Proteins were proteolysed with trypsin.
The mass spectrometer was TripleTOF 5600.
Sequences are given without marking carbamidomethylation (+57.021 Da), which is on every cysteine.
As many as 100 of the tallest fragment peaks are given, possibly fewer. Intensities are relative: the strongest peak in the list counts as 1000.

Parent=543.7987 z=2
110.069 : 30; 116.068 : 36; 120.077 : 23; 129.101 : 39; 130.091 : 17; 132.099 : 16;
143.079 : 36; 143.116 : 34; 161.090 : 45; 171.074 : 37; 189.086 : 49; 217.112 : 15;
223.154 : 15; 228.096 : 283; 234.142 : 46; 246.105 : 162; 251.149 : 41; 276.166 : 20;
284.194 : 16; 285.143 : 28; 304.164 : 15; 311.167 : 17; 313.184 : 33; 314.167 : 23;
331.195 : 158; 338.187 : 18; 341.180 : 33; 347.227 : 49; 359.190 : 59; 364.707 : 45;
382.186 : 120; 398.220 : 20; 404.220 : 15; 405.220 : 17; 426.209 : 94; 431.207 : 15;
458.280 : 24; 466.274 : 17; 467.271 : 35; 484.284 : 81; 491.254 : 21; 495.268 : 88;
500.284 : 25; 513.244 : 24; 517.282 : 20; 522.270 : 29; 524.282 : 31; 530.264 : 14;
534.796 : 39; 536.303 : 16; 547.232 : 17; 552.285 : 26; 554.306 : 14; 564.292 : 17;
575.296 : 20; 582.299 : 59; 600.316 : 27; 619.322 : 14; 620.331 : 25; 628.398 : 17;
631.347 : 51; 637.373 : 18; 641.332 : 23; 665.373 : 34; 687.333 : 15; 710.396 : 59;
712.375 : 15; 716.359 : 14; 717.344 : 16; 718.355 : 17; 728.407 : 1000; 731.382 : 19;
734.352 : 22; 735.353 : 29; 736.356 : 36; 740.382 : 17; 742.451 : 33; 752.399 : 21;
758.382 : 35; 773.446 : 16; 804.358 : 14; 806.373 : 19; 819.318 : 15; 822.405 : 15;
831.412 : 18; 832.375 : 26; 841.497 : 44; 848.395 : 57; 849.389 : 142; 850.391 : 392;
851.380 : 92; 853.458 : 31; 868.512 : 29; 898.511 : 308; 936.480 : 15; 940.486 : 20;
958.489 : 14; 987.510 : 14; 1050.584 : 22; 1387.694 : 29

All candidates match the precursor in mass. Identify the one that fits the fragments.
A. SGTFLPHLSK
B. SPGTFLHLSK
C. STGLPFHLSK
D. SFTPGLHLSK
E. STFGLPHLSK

The answer is STGLPFHLSK, option C. b and y ion matches: 9 for A, 7 for B, 15 for C, 7 for D and 9 for E.

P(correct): 0.99
Peak labels: immonium H (110.069), y1-H2O (129.101), a2 (161.090), b2-H2O (171.074), b2 (189.086), internal-HL-CO (223.154), b3-H2O (228.096), y2 (234.142), b3 (246.105), internal-HL (251.149), a4 (331.195), b4-H2O (341.180), y3 (347.227), b4 (359.190), y6++ (364.707), internal-PFH (382.186), internal-FHL (398.220), y4-H2O (466.274), y4 (484.284), internal-LPFH (495.268), y9++ (500.284), parent-H2O++ (534.796), internal-PFHLS (582.299), y5 (631.347), y6-H2O (710.396), a7 (712.375), y6 (728.407), b7 (740.382), y7 (841.497), b8 (853.458), y8 (898.511), b9 (940.486)